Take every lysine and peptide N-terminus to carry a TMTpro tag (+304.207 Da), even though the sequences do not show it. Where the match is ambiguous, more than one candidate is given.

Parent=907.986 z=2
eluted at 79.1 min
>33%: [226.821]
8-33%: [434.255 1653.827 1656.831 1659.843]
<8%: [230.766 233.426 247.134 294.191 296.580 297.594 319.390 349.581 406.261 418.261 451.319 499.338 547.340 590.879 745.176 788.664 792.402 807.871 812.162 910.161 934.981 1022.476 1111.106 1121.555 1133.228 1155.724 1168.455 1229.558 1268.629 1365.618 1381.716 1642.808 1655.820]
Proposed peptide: EIFVTEMTSQGLR
Estimated confidence: probable, 90%
Competing matches: -
Formula: C73[13C]7H132N18[15N]2O25S | Share of listed intensity explained: 14% | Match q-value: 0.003 | Order not shown by the fragments: V4-E6, M7-R13
Annotation:
434.26	b1
1381.72	y12
1121.56	y10
547.34	b2
792.40	y7
1268.63	y11
406.26	a1

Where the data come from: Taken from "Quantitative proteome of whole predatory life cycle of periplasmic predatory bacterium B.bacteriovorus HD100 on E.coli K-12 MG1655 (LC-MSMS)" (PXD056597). The sample was prepared from Bdellovibrio bacteriovorus HD100. The digest was prepared with trypsin. MS/MS acquired on Orbitrap Fusion Lumos.